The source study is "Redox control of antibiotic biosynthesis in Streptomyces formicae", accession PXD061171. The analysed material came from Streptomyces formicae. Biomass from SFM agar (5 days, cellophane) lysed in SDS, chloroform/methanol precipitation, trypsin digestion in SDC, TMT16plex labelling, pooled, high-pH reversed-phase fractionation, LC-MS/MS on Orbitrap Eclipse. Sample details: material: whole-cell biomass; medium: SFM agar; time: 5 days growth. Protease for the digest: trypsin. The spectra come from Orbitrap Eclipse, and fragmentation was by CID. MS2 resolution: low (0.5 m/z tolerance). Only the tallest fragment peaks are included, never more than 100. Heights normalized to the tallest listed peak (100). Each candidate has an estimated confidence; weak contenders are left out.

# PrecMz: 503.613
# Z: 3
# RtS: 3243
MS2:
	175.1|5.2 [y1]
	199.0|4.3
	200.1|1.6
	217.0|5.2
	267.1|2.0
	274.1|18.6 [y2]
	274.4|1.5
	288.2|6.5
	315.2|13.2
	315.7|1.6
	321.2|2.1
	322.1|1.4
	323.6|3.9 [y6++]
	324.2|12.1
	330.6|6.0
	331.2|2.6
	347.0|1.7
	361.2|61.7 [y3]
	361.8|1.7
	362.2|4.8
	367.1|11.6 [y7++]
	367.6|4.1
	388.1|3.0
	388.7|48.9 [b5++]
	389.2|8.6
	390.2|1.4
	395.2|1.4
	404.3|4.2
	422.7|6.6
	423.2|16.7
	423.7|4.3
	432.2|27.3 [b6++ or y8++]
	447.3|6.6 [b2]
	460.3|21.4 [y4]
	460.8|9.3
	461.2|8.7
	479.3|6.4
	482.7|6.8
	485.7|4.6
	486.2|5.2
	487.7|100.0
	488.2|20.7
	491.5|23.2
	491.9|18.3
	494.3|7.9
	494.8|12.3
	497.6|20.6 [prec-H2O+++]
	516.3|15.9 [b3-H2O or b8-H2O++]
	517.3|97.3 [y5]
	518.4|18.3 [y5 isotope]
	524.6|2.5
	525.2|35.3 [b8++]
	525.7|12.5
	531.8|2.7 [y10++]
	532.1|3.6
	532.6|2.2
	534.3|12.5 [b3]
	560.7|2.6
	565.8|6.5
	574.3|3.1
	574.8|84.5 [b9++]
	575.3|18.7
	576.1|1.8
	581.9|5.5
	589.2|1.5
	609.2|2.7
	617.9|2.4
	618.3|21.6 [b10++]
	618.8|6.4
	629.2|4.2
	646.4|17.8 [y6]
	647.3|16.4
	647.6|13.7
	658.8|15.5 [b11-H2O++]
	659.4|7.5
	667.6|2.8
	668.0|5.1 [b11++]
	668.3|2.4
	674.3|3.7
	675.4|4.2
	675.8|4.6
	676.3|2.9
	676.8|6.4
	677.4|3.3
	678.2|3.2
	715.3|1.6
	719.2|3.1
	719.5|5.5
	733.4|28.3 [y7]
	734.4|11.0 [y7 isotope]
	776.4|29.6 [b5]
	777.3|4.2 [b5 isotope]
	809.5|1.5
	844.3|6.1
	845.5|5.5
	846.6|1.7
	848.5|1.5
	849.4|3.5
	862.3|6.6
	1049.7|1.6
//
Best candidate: (tmtpro)-AASLESEGVSVR (0.99)
Mods: a TMTpro tag on the N-terminus
Monoisotopic mass: 1507.8167 Da
Cleavages seen: 9 of 11
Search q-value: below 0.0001
Protein match: UDP-N-acetylmuramoylalanine--D-glutamate ligase (murD, A0A291Q6L4)
Precursor neutral mass: 1507.817 Da